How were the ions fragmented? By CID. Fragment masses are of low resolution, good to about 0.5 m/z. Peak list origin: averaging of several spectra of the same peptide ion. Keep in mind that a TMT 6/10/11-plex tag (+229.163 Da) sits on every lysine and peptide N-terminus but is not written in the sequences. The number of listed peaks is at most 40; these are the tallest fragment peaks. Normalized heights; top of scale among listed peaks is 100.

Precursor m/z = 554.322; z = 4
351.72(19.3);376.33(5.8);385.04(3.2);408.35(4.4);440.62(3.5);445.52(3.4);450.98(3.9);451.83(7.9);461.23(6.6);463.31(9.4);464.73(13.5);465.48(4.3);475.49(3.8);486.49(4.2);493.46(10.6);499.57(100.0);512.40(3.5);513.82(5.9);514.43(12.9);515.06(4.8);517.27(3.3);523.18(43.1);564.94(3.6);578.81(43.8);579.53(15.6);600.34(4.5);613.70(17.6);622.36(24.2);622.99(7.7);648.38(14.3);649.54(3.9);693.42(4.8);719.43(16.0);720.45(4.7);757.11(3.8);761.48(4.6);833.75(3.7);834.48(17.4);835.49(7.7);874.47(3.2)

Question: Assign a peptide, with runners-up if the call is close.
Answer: {"KDLLVESHDAVFQVR": "99%"}

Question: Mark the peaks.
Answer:
- 351.72: b(2)(2+)
- 464.73: b(4)(2+)
- 486.49: y(8)(2+)
- 499.57: b(9)(3+)
- 514.43: b(5)(2+)
- 523.18: b(10)(3+)
- 578.81: b(6)(2+)
- 622.36: b(7)(2+)
- 648.38: y(5)
- 649.54: y(5) 13C
- 719.43: y(6)
- 720.45: y(6) 13C
- 757.11: y(13)(2+)
- 834.48: y(7)
- 835.49: y(7) 13C

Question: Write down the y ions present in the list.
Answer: y5, y6, y7, y8 and y13.